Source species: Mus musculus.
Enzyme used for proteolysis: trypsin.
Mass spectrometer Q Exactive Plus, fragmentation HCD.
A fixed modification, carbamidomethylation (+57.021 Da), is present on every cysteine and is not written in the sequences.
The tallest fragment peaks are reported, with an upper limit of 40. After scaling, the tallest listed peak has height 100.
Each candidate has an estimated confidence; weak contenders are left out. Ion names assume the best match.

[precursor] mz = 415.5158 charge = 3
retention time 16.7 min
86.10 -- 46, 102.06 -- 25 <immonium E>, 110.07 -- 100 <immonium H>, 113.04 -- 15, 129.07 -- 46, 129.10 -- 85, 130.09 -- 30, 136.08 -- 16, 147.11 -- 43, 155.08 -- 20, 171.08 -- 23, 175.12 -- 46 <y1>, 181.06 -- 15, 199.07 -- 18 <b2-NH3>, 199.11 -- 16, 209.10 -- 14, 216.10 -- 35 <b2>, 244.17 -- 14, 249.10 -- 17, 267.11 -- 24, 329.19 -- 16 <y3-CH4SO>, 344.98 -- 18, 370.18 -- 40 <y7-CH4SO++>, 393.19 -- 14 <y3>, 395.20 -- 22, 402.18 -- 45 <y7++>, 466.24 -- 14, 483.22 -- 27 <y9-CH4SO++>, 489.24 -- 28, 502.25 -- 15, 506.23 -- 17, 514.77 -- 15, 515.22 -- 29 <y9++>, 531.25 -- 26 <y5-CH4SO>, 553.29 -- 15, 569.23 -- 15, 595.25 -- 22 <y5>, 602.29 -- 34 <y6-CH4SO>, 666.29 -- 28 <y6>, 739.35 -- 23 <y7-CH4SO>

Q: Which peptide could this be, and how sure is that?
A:
1. TNPEHASDAM[Oxidation]R (secure)

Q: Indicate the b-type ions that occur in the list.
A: b2.

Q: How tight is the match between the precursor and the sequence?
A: Using the theoretical m/z of 415.5157, one obtains an error of +0.3 ppm.

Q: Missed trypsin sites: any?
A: Zero missed sites.